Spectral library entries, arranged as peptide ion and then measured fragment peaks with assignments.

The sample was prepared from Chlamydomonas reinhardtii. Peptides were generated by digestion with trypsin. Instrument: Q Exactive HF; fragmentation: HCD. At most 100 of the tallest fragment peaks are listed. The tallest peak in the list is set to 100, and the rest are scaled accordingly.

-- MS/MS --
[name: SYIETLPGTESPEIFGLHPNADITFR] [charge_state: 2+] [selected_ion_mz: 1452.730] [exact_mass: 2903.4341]
201.123 ... 4.7
212.103 ... 5.8 (int PN)
213.086 ... 16.9 (int ET-H2O)
215.138 ... 13.1 (int TL)
223.107 ... 40.5 (a2)
227.102 ... 5.7 (int PE)
231.098 ... 6.1 (int ET)
238.118 ... 7.1 (int PGT-H2O)
243.134 ... 29.1 (int IE)
250.868 ... 4.5
251.102 ... 63.3 (b2)
252.638 ... 4.8
256.129 ... 8.1 (int PGT)
277.154 ... 6.7 (int YI)
291.170 ... 7.3
305.161 ... 5.0 (y2-NH3)
319.163 ... 11.4
326.171 ... 44.2 (int IET-H2O)
334.141 ... 5.7
340.186 ... 6.8 (int PEI)
344.180 ... 21.8 (int IET)
346.176 ... 10.8 (b3-H2O)
364.185 ... 34.2 (b3)
367.161 ... 5.2
385.170 ... 7.9 (int PGTE)
398.166 ... 7.6 (int PNAD)
406.202 ... 6.9 (y3-NH3)
423.235 ... 8.0 (y3)
447.224 ... 6.3 (int EIFG)
454.197 ... 9.9
465.233 ... 5.5 (a4)
472.206 ... 10.5 (int PGTES)
475.219 ... 8.7 (b4-H2O)
493.229 ... 10.9 (b4)
511.242 ... 6.1
536.318 ... 50.8 (y4)
538.249 ... 4.7
558.252 ... 9.3
576.264 ... 17.3 (b5-H2O)
577.282 ... 6.2
594.278 ... 7.3 (b5)
661.352 ... 4.8
698.304 ... 9.9
722.380 ... 7.7 (y6)
794.401 ... 6.0
819.395 ... 9.5 (y7-NH3)
916.461 ... 5.5 (y8-NH3)
933.477 ... 68.7 (y8)
940.431 ... 5.6
997.482 ... 4.7
997.753 ... 5.4
1070.532 ... 30.1 (y9)
1100.061 ... 10.0
1240.638 ... 22.7 (y11)
1242.674 ... 5.2
1265.625 ... 11.0
1266.628 ... 18.4
1387.699 ... 17.2 (y12)
1388.714 ... 20.9 (y12 M+1)
1425.715 ... 6.4
1489.173 ... 6.1
1500.785 ... 8.8 (y13)
1585.993 ... 6.3
1664.796 ... 5.8 (b15)
1726.888 ... 17.9 (y15)
1727.908 ... 27.2
1813.937 ... 10.9 (y16)
1814.925 ... 20.7
1815.901 ... 8.8
2181.092 ... 16.1 (y20-NH3)
2182.056 ... 13.1
2198.104 ... 28.9 (y20)
2199.084 ... 100.0
Match confidence: almost certain, 99%